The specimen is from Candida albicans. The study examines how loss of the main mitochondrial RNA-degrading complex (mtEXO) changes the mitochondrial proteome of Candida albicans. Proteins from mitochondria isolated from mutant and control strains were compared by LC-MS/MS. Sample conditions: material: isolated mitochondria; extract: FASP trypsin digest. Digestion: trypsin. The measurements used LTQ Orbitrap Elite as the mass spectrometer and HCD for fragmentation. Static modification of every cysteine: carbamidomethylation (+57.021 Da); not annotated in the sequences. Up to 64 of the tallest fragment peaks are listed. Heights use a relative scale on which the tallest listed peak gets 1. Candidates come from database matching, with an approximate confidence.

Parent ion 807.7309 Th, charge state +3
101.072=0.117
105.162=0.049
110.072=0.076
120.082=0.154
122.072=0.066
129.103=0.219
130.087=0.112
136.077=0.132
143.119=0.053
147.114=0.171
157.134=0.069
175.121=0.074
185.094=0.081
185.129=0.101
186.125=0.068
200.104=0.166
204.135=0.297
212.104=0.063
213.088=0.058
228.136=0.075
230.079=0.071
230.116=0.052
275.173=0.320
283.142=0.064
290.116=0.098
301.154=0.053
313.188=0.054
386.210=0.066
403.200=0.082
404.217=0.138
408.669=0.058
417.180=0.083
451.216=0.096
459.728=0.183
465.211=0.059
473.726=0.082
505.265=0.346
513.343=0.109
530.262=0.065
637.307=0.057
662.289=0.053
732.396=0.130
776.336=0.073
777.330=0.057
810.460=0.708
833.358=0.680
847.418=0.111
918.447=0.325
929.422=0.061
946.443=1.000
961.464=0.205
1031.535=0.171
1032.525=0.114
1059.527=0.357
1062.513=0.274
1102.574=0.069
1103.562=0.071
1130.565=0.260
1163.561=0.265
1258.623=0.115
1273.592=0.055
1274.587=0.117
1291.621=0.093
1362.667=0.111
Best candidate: NDREFNGIIAQTTNDNITEAGK - 0.99
Modified residues: none; Chemical formula: C100H161N31O39; Theoretical neutral mass: 2420.1568 Da; Matched intensity: 78%; Backbone bonds with an ion: 17 of 21; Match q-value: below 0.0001; Species: Candida albicans; Order not fixed by the main ion series: N1-D2, R3-F5, N16-I17
Fragment assignments: {"y1": 147.11, "y2": 204.14, "y3": 275.17, "y4": 404.22, "y5": 505.27, "y7": 732.40, "y8": 847.42, "y9": 961.46, "y10": 1062.51, "y11": 1163.56, "y12": 1291.62, "y13": 1362.67, "b2": 230.08, "b5": 662.29, "b6": 776.34, "b7": 833.36, "b7^2": 417.18, "b8": 946.44, "b8^2": 473.73, "b9": 1059.53, "b9^2": 530.26, "b10": 1130.57, "b11": 1258.62, "y1-H2O": 129.10, "y1-NH3": 130.09, "y2-H2O": 186.13, "y4-H2O": 386.21, "y12-NH3": 1274.59, "y12-H2O^2": 637.31, "b7-NH3^2": 408.67, "b8-NH3": 929.42, "b8-NH3^2": 465.21, "a8": 918.45, "a9": 1031.54, "a10": 1102.57, "int(IA-CO)": 157.13, "int(IA)": 185.13, "int(AQ)": 200.10, "int(QT-H2O)": 212.10, "int(NI)": 228.14, "int(QT)": 230.12, "int(AQT-H2O)": 283.14, "int(AQT)": 301.15, "int(IAQ)": 313.19, "immonium Q": 101.07, "immonium F": 120.08}